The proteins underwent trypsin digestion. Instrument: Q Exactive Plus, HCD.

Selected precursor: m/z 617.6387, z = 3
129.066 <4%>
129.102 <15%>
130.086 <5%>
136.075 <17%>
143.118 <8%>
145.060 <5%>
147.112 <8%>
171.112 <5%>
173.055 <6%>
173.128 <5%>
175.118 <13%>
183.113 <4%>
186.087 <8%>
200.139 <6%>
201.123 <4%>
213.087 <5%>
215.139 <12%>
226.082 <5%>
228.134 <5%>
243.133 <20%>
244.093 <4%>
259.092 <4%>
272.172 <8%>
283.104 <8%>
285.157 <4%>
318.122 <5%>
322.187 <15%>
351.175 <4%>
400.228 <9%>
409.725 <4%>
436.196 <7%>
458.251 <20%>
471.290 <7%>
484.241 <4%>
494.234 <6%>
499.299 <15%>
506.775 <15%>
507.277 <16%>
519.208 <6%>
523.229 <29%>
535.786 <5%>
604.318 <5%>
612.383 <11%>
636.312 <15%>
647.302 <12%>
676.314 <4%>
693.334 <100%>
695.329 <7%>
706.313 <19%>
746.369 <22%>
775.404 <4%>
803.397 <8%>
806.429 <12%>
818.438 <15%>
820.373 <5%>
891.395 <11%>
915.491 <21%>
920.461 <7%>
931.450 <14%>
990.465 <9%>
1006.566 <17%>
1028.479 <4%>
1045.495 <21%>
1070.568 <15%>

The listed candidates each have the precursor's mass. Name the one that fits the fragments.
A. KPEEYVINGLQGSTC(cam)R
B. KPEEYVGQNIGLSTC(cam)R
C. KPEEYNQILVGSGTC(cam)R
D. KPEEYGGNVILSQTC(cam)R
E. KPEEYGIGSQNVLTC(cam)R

B
Matched b and y ions by option: 6 for A, 12 for B, 4 for C, 4 for D and 4 for E.

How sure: high, 99%
Labelled peaks:
ion	m/z
immonium Y	136.075
IG-CO internal	143.118
IG internal	171.112
LS-CO internal	173.128
y1	175.118
LS-H2O internal	183.113
GQ internal	186.087
NI-CO internal	200.139
LS internal	201.123
NI internal	228.134
EE internal	259.092
VGQ internal	285.157
y2-NH3	318.122
y3	436.196
b4	484.241
PEEY internal	519.208
y4	523.229
y5	636.312
b5	647.302
y6	693.334
b6	746.369
b7	803.397
y8	920.461
b8	931.450
b9	1045.495